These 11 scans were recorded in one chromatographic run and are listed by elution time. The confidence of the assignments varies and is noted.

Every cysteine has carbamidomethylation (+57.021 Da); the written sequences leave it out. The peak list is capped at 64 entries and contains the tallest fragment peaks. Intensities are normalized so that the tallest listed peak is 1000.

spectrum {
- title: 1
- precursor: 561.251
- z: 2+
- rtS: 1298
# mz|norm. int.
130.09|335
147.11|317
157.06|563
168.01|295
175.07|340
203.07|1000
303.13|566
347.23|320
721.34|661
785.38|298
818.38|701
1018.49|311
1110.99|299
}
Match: SDTPSGDDSLK (0.95)
Chemical formula: C44H72N12O22
Bonds covered: 4 of 10
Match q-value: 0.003
Source protein: RSC complex subunit (Sth1) (KXV57_003606, A0A9P8SVH4)
Precursor neutral mass: 1120.487 Da
Ion assignments:
130.09 y1-NH3
147.11 y1
175.07 a2
203.07 b2
347.23 y3
721.34 y7

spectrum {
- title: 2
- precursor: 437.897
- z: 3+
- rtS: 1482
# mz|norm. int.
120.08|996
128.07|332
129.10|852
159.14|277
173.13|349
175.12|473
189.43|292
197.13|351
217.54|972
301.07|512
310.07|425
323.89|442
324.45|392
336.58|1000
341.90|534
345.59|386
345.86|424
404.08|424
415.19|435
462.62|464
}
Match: unknown
Precursor neutral mass: 1310.669 Da

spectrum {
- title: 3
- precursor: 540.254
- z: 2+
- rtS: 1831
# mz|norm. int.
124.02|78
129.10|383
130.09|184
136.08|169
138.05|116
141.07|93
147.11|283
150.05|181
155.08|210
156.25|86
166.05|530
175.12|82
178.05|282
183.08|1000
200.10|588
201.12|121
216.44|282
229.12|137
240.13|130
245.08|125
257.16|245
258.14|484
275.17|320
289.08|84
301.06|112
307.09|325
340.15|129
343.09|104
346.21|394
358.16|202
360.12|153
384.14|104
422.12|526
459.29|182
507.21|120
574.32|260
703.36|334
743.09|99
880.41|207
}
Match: not identified
Precursor neutral mass: 1078.493 Da

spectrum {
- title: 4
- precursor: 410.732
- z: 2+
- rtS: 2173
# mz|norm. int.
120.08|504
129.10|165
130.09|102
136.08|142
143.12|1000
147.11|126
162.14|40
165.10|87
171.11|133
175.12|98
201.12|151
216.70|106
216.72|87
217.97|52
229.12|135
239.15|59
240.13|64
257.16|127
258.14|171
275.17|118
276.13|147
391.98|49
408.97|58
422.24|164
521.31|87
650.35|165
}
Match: AVEVFQK (0.90)
Chemical formula: C38H61N9O11
Bonds covered: 5 of 6
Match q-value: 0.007
Source protein: Translation elongation factor EF-3 (CEF3, A0A9P8SP00)
Precursor neutral mass: 819.449 Da
Ion assignments:
120.08 immonium F
129.10 y1-H2O
130.09 y1-NH3
143.12 a2
147.11 y1
171.11 b2
201.12 internal VE-CO
229.12 internal VE
257.16 y2-H2O
258.14 y2-NH3
275.17 y2
276.13 internal FQ
422.24 y3
521.31 y4
650.35 y5

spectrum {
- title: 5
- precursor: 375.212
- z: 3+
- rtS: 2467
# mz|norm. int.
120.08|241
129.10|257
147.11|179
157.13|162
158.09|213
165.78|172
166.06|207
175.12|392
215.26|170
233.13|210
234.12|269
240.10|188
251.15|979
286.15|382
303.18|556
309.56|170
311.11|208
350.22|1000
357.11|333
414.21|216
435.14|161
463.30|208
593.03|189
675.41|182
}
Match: LHVLQTEQR (0.90)
Chemical formula: C48H82N16O15
Bonds covered: 5 of 8
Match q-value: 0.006
Source protein: Nephrocystin 3-like N-terminal domain-containing protein (KXV57_000471, A0A9P8N8D5)
Precursor neutral mass: 1122.614 Da
Ion assignments:
158.09 y1-NH3
175.12 y1
251.15 b2
286.15 y2-NH3
303.18 y2
350.22 b3
414.21 y3-H2O
463.30 b4

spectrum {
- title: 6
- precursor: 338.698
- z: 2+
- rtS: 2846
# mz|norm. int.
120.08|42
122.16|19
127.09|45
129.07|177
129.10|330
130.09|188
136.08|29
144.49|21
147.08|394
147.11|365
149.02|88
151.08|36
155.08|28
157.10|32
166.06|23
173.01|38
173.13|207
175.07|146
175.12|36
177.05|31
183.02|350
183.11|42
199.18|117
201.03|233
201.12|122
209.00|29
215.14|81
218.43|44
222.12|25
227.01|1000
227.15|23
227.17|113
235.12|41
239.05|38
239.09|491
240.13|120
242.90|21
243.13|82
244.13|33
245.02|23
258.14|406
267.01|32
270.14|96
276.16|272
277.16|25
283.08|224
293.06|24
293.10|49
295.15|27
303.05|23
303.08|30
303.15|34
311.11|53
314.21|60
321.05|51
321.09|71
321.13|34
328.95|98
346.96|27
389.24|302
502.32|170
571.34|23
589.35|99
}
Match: not identified
Precursor neutral mass: 675.381 Da

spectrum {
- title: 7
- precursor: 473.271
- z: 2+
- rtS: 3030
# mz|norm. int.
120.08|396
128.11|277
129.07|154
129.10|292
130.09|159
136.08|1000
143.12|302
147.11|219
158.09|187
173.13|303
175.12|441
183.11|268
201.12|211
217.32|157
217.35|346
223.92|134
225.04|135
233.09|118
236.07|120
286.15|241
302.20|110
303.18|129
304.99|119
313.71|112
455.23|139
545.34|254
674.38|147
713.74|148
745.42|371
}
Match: not identified
Precursor neutral mass: 944.527 Da

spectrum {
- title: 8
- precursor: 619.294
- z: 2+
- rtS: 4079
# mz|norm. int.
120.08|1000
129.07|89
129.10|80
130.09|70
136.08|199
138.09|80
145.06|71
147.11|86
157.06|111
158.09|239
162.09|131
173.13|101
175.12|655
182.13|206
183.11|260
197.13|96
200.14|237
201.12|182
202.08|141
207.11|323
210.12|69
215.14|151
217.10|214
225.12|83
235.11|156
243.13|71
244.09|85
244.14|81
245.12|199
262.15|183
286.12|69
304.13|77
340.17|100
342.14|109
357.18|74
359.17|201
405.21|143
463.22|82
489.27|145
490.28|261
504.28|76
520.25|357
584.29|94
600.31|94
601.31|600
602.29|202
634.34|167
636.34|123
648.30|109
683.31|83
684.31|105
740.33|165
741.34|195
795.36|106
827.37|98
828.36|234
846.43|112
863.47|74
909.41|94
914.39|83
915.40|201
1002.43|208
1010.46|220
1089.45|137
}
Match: QVTNFQDTER (0.99)
Chemical formula: C51H80N16O20
Bonds covered: 7 of 9
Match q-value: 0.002
Source protein: Protein transport protein sec31 (sec31, Q4X0M4)
Precursor neutral mass: 1236.573 Da
Ion assignments:
120.08 immonium F
158.09 y1-NH3
175.12 y1
200.14 a2
210.12 b2-H2O
405.21 y3
520.25 y4
648.30 y5
795.36 y6
909.41 y7
1010.46 y8
Likely interfering peptide: FSSSSGYGGGSSR, charge 2, m/z 618.27; its peaks: b2 235.11, y2 262.15, y5 463.22, y7 683.31, y8 740.33, y9 827.37, y10 914.39

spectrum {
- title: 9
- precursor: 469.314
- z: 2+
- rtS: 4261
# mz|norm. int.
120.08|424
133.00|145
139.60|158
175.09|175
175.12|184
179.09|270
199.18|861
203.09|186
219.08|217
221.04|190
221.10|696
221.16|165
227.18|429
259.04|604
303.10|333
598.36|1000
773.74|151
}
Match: LLIPVNLR (0.60)
Precursor neutral mass: 936.613 Da
Ion assignments:
175.12 y1
199.18 a2
227.18 b2
598.36 y5

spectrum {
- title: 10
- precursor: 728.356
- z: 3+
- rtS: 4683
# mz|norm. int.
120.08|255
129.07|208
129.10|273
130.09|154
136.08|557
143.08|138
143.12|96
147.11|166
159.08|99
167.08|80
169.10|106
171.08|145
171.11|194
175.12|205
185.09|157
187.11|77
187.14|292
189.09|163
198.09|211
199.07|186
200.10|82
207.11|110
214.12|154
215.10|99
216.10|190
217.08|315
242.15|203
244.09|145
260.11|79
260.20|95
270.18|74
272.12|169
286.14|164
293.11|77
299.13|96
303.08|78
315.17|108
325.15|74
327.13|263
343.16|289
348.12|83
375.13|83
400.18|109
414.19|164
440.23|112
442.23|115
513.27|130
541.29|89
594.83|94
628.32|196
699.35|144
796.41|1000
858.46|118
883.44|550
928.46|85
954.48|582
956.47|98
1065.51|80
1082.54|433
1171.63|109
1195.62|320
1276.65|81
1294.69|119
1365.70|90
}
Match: unassigned
Precursor neutral mass: 2182.046 Da

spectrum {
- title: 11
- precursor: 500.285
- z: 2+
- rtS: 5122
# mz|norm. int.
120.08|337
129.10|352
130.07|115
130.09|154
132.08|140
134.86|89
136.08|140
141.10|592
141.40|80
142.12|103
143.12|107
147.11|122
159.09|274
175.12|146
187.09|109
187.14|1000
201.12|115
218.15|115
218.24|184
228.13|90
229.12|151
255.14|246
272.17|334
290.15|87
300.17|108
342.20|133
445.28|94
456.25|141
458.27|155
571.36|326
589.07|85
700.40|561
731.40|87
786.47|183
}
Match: LWELSVPR (0.90)
Chemical formula: C47H74N12O12
Bonds covered: 5 of 7
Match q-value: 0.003
Source protein: Transcriptional regulatory protein rco1 (RCO1, A0A8H4ICD8)
Precursor neutral mass: 998.555 Da
Ion assignments:
159.09 immonium W
175.12 y1
255.14 y2-NH3
272.17 y2
300.17 b2
458.27 y4
571.36 y5
700.40 y6

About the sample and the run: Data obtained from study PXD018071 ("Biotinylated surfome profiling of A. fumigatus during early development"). Sample: Aspergillus fumigatus CEA10. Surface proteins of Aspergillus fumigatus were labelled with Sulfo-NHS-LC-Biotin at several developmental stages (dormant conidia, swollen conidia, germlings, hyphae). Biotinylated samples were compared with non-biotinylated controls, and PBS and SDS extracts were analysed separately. Experimental condition: strain: CEA10; extract: SDS buffer extract. Digested with trypsin. Spectrometer: Q Exactive HF.